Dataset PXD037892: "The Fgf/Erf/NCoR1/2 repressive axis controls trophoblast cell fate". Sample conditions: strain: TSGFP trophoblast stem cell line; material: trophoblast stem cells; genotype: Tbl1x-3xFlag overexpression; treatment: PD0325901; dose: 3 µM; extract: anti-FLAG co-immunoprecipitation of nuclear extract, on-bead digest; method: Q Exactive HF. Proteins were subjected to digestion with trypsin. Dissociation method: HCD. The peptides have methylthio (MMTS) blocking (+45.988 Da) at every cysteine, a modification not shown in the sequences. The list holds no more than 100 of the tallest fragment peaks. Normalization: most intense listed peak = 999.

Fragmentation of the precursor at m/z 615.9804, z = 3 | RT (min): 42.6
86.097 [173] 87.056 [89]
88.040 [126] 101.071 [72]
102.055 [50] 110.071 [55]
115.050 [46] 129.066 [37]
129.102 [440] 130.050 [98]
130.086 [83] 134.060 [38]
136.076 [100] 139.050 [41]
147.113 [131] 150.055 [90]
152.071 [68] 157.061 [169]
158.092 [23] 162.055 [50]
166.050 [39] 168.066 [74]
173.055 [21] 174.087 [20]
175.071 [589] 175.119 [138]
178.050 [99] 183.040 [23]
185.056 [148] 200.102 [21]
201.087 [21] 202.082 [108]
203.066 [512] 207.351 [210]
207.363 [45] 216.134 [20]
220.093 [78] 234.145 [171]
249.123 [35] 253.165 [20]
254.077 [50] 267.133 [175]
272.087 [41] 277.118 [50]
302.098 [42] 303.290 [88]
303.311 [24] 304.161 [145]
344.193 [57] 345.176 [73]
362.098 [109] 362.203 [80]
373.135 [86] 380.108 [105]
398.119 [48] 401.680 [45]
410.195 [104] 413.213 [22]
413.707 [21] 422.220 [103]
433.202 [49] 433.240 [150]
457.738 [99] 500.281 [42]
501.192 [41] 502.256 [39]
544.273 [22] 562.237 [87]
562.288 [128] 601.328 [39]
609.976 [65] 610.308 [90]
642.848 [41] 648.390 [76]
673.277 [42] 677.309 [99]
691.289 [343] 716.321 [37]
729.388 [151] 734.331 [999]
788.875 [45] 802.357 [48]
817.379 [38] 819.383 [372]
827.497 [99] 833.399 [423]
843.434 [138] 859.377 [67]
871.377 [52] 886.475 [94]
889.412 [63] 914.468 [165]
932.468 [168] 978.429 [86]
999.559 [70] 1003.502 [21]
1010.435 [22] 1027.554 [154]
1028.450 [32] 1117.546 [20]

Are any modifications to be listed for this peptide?
No.

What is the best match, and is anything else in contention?
  LRTETQNALKEEEER: high

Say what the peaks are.
immonium L/I = 86.097 | immonium N = 87.056 | immonium Q = 101.071 | immonium E = 102.055 | y1-NH3 = 158.092 | y1 = 175.119 | b2-NH3 = 253.165 | y2 = 304.161 | y6-NH3++ = 401.680 | y6++ = 410.195 | b7-H2O++ = 413.213 | b7-NH3++ = 413.707 | b7++ = 422.220 | y3 = 433.202 | b8++ = 457.738 | b4 = 500.281 | y8++ = 502.256 | b5 = 601.328 | precursor-H2O+++ = 609.976 | precursor-NH3+++ = 610.308 | b11++ = 642.848 | y5-H2O = 673.277 | y5 = 691.289 | b6 = 729.388 | y13++ = 788.875 | y6-NH3 = 802.357 | y6 = 819.383 | b7 = 843.434 | a8 = 886.475 | b8 = 914.468 | y7 = 932.468 | a9 = 999.559 | y8 = 1003.502 | b9 = 1027.554 | y9 = 1117.546

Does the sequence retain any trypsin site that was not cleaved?
The count is 2, after R2 and K10.

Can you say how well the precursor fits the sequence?
The theoretical value, m/z 615.9815, yields a relative error of -1.9 ppm.

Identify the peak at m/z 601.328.
The identity of the m/z 601.328 peak is b5: the first 5 residues (LRTET), charge 1+.

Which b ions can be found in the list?
b4, b5, b6, b7, b8, b9 and b11.